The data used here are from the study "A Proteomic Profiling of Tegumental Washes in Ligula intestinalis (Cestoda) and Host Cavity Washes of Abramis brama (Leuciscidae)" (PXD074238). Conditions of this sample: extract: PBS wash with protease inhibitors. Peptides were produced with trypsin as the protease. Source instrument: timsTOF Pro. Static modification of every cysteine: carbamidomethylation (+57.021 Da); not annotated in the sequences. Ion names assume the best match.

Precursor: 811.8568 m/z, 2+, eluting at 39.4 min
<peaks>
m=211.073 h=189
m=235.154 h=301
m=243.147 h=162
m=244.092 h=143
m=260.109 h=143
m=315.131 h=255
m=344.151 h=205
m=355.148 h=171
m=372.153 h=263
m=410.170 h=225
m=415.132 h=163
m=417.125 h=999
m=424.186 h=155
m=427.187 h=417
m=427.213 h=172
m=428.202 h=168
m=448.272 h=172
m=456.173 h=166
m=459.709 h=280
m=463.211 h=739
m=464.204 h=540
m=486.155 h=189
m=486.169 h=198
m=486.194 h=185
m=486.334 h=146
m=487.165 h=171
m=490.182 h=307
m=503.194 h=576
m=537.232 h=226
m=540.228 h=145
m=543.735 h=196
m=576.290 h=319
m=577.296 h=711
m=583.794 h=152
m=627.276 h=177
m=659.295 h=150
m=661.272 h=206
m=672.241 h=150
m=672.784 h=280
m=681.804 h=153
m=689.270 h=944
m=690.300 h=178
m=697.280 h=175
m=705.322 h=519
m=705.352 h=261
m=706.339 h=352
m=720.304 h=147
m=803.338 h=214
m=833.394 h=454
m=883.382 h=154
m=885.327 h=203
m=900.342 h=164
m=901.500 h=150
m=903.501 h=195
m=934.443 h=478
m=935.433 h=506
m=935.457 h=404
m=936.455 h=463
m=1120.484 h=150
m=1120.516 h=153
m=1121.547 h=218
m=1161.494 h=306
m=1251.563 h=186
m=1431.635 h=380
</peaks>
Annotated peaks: 463.211: y3 +QCR, 576.290: y4 +I, 705.322: y5 +E, 833.394: y6 +Q, 934.443: y7 +T, 1120.516: y8 +W, 1251.563: y9 +M, 690.300: y10^2 +Q, 244.092: b3 +GDA, 372.153: b4 +Q, 503.194: b5 +M, 689.270: b6 +W, 681.804: y10-NH3^2, 486.169: b5-NH3, 672.241: b6-NH3, 661.272: a6, 803.338: prec-NH3^2, 315.131: internal-DAQ
Peptide: GDAQMWTQEIQCR
Certainty: 99%
PTMs: only the fixed ones; Chemical formula: C66H103N21O23S2; Monoisotopic mass: 1621.6977 Da; Intensity explained: 34%; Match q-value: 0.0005; Measured neutral mass: 1621.699 Da; Residues the ladder does not order: G1-A3, Q11-R13